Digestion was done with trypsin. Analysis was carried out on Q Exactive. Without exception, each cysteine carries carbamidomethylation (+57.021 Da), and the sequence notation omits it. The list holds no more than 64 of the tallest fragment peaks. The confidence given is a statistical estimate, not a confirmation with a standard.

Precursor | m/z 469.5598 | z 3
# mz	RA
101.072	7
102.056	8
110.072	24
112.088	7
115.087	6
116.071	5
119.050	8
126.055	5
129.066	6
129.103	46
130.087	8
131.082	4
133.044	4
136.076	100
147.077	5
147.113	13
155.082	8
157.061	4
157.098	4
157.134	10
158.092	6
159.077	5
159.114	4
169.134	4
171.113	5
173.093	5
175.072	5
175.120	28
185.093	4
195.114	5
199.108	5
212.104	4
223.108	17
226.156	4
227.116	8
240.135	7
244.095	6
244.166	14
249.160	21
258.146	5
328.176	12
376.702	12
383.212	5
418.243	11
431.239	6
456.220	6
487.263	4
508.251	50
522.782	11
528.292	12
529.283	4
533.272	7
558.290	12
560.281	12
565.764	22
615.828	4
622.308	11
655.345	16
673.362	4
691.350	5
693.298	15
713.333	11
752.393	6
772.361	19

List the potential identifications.
YLDSRPDEQQR
ID confidence: very high

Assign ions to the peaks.
175.120,y1+
431.239,y3+
560.281,y4+
772.361,y6+
508.251,y8++
565.764,y9++
622.308,y10++
158.092,y1-NH3+
456.220,y7-NH3++
249.160,a2+
101.072,imm(Q)
102.056,imm(E)
112.088,imm(R-NH3)
136.076,imm(Y)

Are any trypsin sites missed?
Missed sites: 0.